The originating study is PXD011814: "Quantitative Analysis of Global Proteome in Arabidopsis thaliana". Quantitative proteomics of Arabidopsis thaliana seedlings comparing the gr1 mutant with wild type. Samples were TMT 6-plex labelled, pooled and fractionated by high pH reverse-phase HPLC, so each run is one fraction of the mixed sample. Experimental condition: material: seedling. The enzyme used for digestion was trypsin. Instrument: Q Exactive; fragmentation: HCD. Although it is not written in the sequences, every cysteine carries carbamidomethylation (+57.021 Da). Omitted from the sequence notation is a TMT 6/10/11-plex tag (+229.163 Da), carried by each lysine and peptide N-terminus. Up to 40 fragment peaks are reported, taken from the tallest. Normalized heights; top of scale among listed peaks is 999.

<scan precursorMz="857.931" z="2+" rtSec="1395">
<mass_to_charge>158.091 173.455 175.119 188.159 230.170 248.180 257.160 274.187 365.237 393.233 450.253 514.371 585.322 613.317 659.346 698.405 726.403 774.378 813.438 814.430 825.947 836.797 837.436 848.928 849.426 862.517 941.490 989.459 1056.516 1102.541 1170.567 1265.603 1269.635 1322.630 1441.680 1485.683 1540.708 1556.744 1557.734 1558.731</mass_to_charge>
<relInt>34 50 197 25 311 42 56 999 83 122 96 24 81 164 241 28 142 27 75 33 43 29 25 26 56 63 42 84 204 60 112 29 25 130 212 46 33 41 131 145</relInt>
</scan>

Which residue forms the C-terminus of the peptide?
Arginine, i.e. R.

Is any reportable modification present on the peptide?
No modification to report.

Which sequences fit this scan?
{"YGYLSQDNVGDVR": "confident"}

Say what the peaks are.
158.091 y(1)-NH3
175.119 y(1)
230.170 whole tag
257.160 y(2)-NH3
274.187 y(2)
365.237 a(1)
393.233 b(1)
450.253 b(2)
585.322 a(3)
613.317 b(3)
659.346 y(6)
698.405 a(4)
726.403 b(4)
774.378 y(7)
813.438 b(5)
848.928 precursor-H2O^2
849.426 precursor-NH3^2
941.490 b(6)
989.459 y(9)
1056.516 b(7)
1102.541 y(10)
1170.567 b(8)
1265.603 y(11)
1269.635 b(9)
1322.630 y(12)
1441.680 b(11)

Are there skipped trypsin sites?
No.

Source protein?
Putative acyl-coenzyme A oxidase At3g06690 (At3g06690, P0CZ24), residues 131 to 143 (other genes whose proteins hold it: 7).